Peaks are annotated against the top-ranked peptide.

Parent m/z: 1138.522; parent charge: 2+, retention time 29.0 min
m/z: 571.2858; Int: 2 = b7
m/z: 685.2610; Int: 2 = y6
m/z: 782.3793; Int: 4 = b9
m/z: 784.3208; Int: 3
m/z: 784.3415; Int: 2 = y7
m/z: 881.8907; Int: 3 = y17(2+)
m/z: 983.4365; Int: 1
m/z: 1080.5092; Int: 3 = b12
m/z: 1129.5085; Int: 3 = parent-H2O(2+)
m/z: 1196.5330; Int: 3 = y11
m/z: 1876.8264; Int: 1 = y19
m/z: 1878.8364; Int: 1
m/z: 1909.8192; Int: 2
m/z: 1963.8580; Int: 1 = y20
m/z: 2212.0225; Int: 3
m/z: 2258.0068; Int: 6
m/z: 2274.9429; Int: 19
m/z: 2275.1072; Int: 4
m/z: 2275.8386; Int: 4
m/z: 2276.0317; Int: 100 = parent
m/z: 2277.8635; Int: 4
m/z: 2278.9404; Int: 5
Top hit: NVVSGGGPNPSNPDTVVM[Oxidation]C[Carbamidomethyl]GSSK 90%
Modifications: oxidation on M18 and carbamidomethylation on C19
Elemental formula: C91H150N28O36S2
Calculated monoisotopic mass: 2275.0209 Da
Backbone bonds with an ion: 8 of 22
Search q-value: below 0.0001
From protein: Fibrobacter succinogenes major paralogous domain-containing protein (D1632_06105, A0A3M7LB51)
Position in protein: 356-378
Measured neutral mass: 2275.029 Da
Residues whose order the peaks leave open: N1-V3, P8-N9, P10-N12, P13-V16, M18-K23

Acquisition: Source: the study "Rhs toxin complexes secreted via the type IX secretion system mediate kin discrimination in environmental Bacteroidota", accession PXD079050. This one is from Chryseobacterium nematophagum. Experimental condition: material: culture supernatant (secreted proteins); genotype: wild type; time: overnight culture; extract: TCA precipitation. Protease used: trypsin. The peptides were measured on timsTOF HT.